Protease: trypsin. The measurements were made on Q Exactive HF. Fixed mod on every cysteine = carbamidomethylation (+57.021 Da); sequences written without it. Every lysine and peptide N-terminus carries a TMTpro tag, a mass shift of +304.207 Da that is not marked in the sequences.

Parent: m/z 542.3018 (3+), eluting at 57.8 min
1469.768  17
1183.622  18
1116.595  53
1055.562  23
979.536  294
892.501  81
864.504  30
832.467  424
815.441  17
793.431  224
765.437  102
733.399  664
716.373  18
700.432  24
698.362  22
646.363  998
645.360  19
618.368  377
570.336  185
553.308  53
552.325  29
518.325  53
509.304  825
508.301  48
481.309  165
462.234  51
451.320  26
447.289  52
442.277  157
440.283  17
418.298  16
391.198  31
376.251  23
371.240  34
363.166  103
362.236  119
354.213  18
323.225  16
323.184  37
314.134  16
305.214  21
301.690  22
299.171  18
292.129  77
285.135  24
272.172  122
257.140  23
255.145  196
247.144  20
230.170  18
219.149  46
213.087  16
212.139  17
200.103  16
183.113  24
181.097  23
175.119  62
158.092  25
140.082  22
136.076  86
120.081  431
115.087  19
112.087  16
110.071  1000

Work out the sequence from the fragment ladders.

Precursor record: m/z 542.3018 | charge 3+ | neutral mass 1623.884 Da.

y ions read from the C-terminal end; the starting point is water plus a proton (19.018):
y1 175.119: +156.101 = R
y2 272.172: +97.053 = P
y3 371.240: +99.068 = V
y4 442.277: +71.037 = A
y5 570.336: +128.059 = Q
y6 733.399: +163.063 = Y
y7 832.467: +99.068 = V
y8 979.536: +147.069 = F
y9 1116.595: +137.059 = H
MH+ minus the last y ion: 508.30 = possibly F + G, after taking off the terminal +304.21 (order not shown)

b series from the N-terminal end, starting value H+ (1.007):
b1 362.236: +361.229 = G with the terminal +304.21
b2 509.304: +147.068 = F
b3 646.363: +137.059 = H
b4 793.431: +147.068 = F
b5 892.501: +99.070 = V
b6 1055.562: +163.061 = Y
b7 1183.622: +128.060 = Q

Result: GFHFVYQAVPR, 1623.885 Da (calculated).

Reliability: firm, 99%
Assigned peaks: 175.119 [y1], 272.172 [y2], 371.240 [y3], 442.277 [y4], 570.336 [y5], 733.399 [y6], 832.467 [y7], 979.536 [y8], 1116.595 [y9], 362.236 [b1], 509.304 [b2], 646.363 [b3], 793.431 [b4], 892.501 [b5], 1055.562 [b6], 1183.622 [b7], 158.092 [y1-17], 255.145 [y2-17], 354.213 [y3-17], 553.308 [y5-17], 716.373 [y6-17], 815.441 [y7-17], 481.309 [a2], 618.368 [a3], 765.437 [a4], 864.504 [a5], 200.103 [internal QA], 219.149 [internal FV-28], 247.144 [internal FV], 257.140 [internal FH-28], 285.135 [internal FH], 292.129 [internal YQ], 299.171 [internal QAV], 363.166 [internal YQA], 391.198 [internal VYQ], 462.234 [internal VYQA], 110.071 [Imm-H], 112.087 [Imm-R-17], 120.081 [Imm-F], 136.076 [Imm-Y], 305.214 [intact tag]